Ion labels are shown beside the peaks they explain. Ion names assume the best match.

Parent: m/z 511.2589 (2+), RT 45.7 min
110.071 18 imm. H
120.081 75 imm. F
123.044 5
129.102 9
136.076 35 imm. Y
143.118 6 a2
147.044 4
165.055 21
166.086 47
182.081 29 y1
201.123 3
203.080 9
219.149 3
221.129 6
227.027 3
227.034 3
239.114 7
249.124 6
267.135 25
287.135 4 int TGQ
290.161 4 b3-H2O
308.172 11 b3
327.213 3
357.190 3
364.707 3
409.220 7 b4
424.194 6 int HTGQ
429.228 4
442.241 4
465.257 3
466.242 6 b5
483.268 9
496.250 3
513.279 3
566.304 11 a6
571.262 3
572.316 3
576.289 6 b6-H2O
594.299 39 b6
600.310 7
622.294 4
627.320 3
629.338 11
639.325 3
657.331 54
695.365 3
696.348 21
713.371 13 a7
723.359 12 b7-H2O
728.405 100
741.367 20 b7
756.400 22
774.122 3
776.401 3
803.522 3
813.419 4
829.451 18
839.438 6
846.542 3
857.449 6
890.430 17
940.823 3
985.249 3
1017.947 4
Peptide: GIHTGQFVY (near certain)
Molecular formula: C48H68N12O13; Theoretical neutral mass: 1020.5029 Da; Error: +0.4 ppm; Source protein: Large ribosomal subunit protein uL2 (RPL8, P62917); Order not shown by the fragments: G1-H3
Likely interfering peptide: GLRDASGVTF (2+, m/z 511.77): 166.09 [y1]; 267.14 [y2]; 327.21 [b3]; 442.24 [b4]; 513.28 [b5]; 600.31 [b6]; 657.33 [b7]; 756.40 [b8]; 857.45 [b9]

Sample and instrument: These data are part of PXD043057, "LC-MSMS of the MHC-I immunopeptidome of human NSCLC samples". The sample material stems from Homo sapiens. The sample: material: lung tumor tissue; clinical group: non-small cell lung carcinoma; extract: MHC class I immunoprecipitation (W6/32), eluted peptides. Which protease was used? None; the peptides were measured undigested. The instrument in this experiment was orbitrap.